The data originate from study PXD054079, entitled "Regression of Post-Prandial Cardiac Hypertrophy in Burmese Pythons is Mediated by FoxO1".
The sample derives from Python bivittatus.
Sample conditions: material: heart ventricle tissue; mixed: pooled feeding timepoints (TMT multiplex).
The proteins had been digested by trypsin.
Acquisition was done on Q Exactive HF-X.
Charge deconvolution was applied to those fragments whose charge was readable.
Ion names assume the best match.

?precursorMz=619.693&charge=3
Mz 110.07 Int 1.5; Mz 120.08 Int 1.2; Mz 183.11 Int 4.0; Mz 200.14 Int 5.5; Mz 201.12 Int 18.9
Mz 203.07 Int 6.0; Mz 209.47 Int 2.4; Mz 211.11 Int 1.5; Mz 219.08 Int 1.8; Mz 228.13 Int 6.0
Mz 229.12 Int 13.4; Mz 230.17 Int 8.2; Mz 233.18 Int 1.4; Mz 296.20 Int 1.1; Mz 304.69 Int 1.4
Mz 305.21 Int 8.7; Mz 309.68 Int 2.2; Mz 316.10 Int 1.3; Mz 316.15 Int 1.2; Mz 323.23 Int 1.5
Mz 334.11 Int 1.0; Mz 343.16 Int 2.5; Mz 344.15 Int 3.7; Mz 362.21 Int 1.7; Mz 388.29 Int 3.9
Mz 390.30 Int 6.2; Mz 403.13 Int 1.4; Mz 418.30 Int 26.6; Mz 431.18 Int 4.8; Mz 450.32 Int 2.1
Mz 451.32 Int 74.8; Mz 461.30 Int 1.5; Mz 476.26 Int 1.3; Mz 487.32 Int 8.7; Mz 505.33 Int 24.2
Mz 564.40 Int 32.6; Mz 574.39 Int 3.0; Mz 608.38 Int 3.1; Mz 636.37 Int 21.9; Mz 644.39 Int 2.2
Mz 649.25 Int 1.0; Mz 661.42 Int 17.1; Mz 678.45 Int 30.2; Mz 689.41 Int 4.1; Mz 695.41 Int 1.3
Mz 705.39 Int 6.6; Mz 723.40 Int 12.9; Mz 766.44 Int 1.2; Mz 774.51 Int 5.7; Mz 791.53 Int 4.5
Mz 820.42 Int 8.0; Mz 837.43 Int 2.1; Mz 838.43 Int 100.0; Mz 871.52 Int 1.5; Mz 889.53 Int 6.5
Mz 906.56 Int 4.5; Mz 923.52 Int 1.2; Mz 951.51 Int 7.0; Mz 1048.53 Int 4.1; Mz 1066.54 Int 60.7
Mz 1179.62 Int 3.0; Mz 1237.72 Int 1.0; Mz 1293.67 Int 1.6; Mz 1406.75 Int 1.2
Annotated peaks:
* 451.32 = y1+
* 564.40 = y2+
* 678.45 = y3+
* 791.53 = y4+
* 906.56 = y5+
* 418.30 = b1+
* 505.33 = b2+
* 636.37 = b3+
* 723.40 = b4+
* 838.43 = b5+
* 951.51 = b6+
* 1066.54 = b7+
* 1179.62 = b8+
* 1293.67 = b9+
* 1406.75 = b10+
* 661.42 = y3-NH3+
* 774.51 = y4-NH3+
* 889.53 = y5-NH3+
* 487.32 = b2-H2O+
* 705.39 = b4-H2O+
* 820.42 = b5-H2O+
* 1048.53 = b7-H2O+
* 390.30 = a1+
* 608.38 = a3+
* 695.41 = a4+
* 923.52 = a6+
* 200.14 = internal LN-CO
* 201.12 = internal DI-CO
* 203.07 = internal SD
* 219.08 = internal SM
* 228.13 = internal LN
* 229.12 = internal DI
* 316.10 = internal MSD-H2O
* 316.15 = internal SDI
* 334.11 = internal MSD
* 343.16 = internal DLN
* 344.15 = internal DID
* 431.18 = internal SDID
* 305.21 = intact tag
Possible sequences:
- [TMTpro]-ISMSDIDLNLK[TMTpro] | near certain
Modifications: a TMTpro tag on the N-terminus and a TMTpro tag on K11 | Formula: C69[13C]14H143N15[15N]4O25S | Explained intensity: 91% | Cleavages seen: 10 of 10 | Protein's organism: Python bivittatus | Observed mass: 1856.057 Da